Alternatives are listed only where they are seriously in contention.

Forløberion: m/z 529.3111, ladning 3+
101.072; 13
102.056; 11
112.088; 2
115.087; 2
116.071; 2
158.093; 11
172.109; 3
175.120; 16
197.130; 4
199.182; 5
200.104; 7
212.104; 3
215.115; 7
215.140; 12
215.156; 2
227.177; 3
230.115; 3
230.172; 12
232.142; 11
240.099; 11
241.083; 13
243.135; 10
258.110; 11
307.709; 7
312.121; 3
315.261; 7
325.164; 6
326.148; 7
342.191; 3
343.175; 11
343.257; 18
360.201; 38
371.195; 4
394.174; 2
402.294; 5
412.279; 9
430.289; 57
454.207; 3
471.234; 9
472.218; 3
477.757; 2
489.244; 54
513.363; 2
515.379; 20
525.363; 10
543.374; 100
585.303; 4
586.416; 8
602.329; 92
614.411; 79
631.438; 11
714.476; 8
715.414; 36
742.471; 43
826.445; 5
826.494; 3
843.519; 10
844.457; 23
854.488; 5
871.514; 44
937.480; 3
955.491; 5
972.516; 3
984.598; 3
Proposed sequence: [TMT6plex]-LSLAQEILEQGR
How sure: 0.99
PTMs: a TMT 6/10/11-plex tag on the N-terminus | Theoretical neutral mass: 1584.9038 Da | Precursor error: +4.8 ppm | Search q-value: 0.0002 | Protein: Phosphoglycerate kinase (pgk, B8FXW2) | Species: Desulfitobacterium hafniense | Observed mass: 1584.911 Da
Fragment annotation:
| m/z | ion |
|---|---|
| 175.120 | y1 |
| 232.142 | y2 |
| 360.201 | y3 |
| 489.244 | y4 |
| 602.329 | y5 |
| 715.414 | y6 |
| 844.457 | y7 |
| 972.516 | y8 |
| 343.257 | b1 |
| 430.289 | b2 |
| 543.374 | b3 |
| 614.411 | b4 |
| 742.471 | b5 |
| 871.514 | b6 |
| 984.598 | b7 |
| 158.093 | y1-NH3 |
| 215.115 | y2-NH3 |
| 342.191 | y3-H2O |
| 343.175 | y3-NH3 |
| 471.234 | y4-H2O |
| 472.218 | y4-NH3 |
| 585.303 | y5-NH3 |
| 826.445 | y7-H2O |
| 955.491 | y8-NH3 |
| 477.757 | y8-H2O²⁺ |
| 412.279 | b2-H2O |
| 525.363 | b3-H2O |
| 854.488 | b6-NH3 |
| 315.261 | a1 |
| 402.294 | a2 |
| 515.379 | a3 |
| 586.416 | a4 |
| 714.476 | a5 |
| 843.519 | a6 |
| 172.109 | int. AQ-CO |
| 199.182 | int. IL-CO |
| 200.104 | int. AQ |
| 215.140 | int. EI-CO |
| 227.177 | int. IL |
| 230.115 | int. QE-CO |
| 240.099 | int. QE-H2O |
| 243.135 | int. EI |
| 258.110 | int. QE |
| 371.195 | int. QEI |
| 101.072 | Q immonium |
| 102.056 | E immonium |
| 112.088 | R-NH3 immonium |
| 230.172 | whole tag |

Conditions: Taxon: Desulfitobacterium hafniense DCB-2. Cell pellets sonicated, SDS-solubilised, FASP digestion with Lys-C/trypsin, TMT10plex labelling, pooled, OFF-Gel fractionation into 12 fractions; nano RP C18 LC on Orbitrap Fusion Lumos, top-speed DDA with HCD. Sample details: strain: DCB-2; material: cells; extract: OFF-Gel peptide fraction; fraction: 02. Peptides were generated by digestion with trypsin. Acquisition: HCD on Orbitrap Fusion Lumos.